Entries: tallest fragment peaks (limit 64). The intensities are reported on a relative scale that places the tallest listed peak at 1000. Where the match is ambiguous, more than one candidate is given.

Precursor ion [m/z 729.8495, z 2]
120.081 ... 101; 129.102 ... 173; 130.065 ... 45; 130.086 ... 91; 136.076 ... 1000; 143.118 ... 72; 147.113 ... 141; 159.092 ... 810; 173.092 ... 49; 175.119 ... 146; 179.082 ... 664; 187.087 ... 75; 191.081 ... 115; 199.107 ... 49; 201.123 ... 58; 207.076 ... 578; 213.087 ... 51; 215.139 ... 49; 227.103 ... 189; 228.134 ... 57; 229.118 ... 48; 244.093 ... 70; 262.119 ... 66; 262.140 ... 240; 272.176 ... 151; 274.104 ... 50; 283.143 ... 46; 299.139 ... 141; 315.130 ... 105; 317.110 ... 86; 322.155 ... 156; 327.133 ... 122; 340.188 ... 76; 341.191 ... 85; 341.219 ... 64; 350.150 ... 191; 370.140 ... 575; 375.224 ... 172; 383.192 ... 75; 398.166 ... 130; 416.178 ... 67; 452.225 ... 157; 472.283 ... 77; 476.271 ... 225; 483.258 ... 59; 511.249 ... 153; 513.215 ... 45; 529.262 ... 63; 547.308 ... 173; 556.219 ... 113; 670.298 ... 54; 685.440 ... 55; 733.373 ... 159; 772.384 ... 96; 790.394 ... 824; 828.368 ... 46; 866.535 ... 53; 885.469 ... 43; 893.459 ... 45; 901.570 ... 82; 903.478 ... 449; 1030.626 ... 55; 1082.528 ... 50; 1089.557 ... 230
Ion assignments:
mz,ion
129.102,y1-H2O
130.086,y1-NH3
136.076,immonium Y
147.113,y1
159.092,immonium W
173.092,internal-AT
179.082,a1
201.123,internal-LD-CO
207.076,b1
215.139,internal-TL
228.134,internal-IGG
229.118,internal-LD
244.093,internal-GGE
262.140,y2
315.130,internal-GGEA
322.155,internal-YW-CO
350.150,internal-YW
370.140,b2
375.224,y3
476.271,y4
547.308,y5
556.219,b3
733.373,y7
772.384,y8-H2O
790.394,y8
885.469,y9-H2O
903.478,y9
1089.557,y10
Putative peptide: [+43.0058]-YYWIGGEATLDK - 99%
Modifications: carbamylation on the N-terminus
Molecular formula: C68H95N15O21
Calculated monoisotopic mass: 1457.6827 Da
Precursor mass error: +1.2 ppm
Explained intensity: 72%
From protein: Protein flightless-1 homolog (FLII, Q13045)
Species: Homo sapiens

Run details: The specimen is from Homo sapiens. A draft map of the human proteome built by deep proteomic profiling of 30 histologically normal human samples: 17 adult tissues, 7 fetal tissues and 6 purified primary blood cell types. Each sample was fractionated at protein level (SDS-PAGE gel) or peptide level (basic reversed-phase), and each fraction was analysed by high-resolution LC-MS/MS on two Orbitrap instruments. Conditions of this sample: clinical group: histologically normal; time: adult; material: monocytes; extract: basic reversed-phase peptide fractionation; method: basic reversed-phase fractionation, LTQ Orbitrap Elite; fraction: 14. How were the ions fragmented? By HCD.